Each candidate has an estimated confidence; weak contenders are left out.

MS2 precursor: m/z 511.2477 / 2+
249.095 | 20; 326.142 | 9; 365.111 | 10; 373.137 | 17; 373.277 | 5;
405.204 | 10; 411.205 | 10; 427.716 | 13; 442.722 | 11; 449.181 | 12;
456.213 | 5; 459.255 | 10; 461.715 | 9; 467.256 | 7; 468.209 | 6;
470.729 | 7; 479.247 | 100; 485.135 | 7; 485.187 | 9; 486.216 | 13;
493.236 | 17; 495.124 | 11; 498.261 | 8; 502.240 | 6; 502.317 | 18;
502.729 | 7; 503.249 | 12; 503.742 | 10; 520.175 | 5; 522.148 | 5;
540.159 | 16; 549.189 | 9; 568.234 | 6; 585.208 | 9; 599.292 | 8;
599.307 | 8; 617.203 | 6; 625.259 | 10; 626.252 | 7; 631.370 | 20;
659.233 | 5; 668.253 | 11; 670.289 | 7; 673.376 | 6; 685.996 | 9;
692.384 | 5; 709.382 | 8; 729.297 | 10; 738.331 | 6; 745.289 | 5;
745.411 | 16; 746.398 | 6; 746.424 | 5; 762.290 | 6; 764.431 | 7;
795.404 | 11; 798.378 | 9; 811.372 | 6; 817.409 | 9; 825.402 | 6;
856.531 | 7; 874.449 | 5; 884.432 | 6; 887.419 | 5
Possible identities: {"M(+15.99)ENEELIK": "confident, 98%"}
Formula: C42H72N10O17S
Calculated mass: 1020.4798 Da
Matched intensity: 31%
Cleavages seen: 6 of 7
Order not shown by the fragments: I7-K8
Peak labels: a2 249.095, y3 373.277, precursor-CH4SO²⁺ 479.247, precursor-H2O²⁺ 502.240, y4 502.317, precursor-NH3²⁺ 502.729, b4 520.175, y5 631.370, y6 745.411, b6 762.290, y7 874.449

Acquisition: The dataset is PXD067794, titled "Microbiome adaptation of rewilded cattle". The origin of the sample is Bos taurus. The study examines the gut microbiome of a herd of rewilded cattle foraging on forest plants, grasses and seaweeds, using metagenomics, metaproteomics and plant DNA sequencing. Faecal samples from one collection period were analysed by metaproteomics to see which forages are digested and how microbial functions look. Sample conditions: material: feces; setting: rewilded free-ranging herd, forest and coastal foraging; extract: microbial cell protein, in-gel tryptic digest. Digestion: trypsin. Measurements were performed with timsTOF Pro as the instrument.